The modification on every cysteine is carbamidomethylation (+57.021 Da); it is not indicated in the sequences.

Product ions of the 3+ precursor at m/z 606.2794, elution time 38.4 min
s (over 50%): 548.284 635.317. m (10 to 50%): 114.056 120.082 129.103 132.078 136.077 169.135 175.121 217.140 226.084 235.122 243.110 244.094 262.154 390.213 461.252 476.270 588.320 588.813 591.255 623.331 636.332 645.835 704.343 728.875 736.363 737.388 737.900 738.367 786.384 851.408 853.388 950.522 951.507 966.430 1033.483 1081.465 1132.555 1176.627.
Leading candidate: (ac)-ADPHQLFDDTSSAQSR, confident, 99%
Formula: C75H113N23O30 | Calculated monoisotopic mass: 1815.8024 Da | Bond coverage: 11 of 15 | Stretches of unproven order: D2-Q5
Annotated peaks: 114.056: b1 | 120.082: imm F | 175.121: y1 | 235.122: PH internal | 262.154: y2 | 390.213: y3 | 461.252: y4 | 548.284: y5 | 591.255: b5 | 623.331: PHQLF internal | 635.317: y6 | 704.343: b6 | 736.363: y7 | 738.367: PHQLFD internal | 851.408: b7 | 1081.465: b9

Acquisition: organism=Homo sapiens. Peptides were fragmented with HCD.